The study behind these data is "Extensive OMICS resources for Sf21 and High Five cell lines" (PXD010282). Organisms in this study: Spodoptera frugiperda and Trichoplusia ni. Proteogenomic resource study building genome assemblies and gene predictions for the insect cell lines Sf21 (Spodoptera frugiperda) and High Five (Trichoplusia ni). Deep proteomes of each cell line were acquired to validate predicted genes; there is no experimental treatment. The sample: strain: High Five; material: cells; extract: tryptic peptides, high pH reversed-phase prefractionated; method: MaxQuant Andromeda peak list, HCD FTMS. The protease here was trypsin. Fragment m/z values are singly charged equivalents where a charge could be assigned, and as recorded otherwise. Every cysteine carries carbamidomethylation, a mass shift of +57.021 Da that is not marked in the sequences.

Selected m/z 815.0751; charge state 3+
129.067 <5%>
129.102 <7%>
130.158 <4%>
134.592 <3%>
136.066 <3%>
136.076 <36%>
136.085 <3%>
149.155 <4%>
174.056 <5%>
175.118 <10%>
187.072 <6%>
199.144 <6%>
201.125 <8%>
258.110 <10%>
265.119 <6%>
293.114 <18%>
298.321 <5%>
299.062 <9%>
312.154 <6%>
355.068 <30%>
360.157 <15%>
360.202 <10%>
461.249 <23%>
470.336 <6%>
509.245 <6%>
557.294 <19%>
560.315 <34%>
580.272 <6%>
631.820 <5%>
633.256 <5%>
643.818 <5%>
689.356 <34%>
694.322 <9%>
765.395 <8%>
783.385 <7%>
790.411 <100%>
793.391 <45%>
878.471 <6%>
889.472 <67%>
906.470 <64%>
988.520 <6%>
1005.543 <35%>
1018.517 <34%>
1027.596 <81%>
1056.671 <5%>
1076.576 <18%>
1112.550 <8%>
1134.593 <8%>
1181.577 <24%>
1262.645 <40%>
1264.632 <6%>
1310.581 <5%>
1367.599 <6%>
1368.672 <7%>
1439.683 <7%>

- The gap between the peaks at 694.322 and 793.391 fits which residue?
  They sit 99.069 apart, and that matches valine (V) (residue mass 99.068).

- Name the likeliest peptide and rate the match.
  {"EELHANVLVAGEYEVTEVTGQR": "firm"}

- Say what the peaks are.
  790.41 y7
889.47 y8
906.47 b8
793.39 b7
1262.65 b12
136.08 Imm-Y
1005.54 b9
560.32 y5
1018.52 y9
689.36 y6
1181.58 y10
461.25 y4
1076.58 b10
293.11 EY internal
175.12 y1
360.20 y3
258.11 AGE internal
694.32 b6
765.40 a7
201.13 VT internal
265.12 EY-CO internal
187.07 GE internal
988.52 b9-NH3
580.27 b5
878.47 a8
509.25 b4
631.82 b12++
129.07 AG internal

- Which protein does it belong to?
  Transmembrane emp24 domain-containing protein bai isoform X1 (LOC113492483, A0A7E5VBT6, Trichoplusia ni), residues 34 to 55.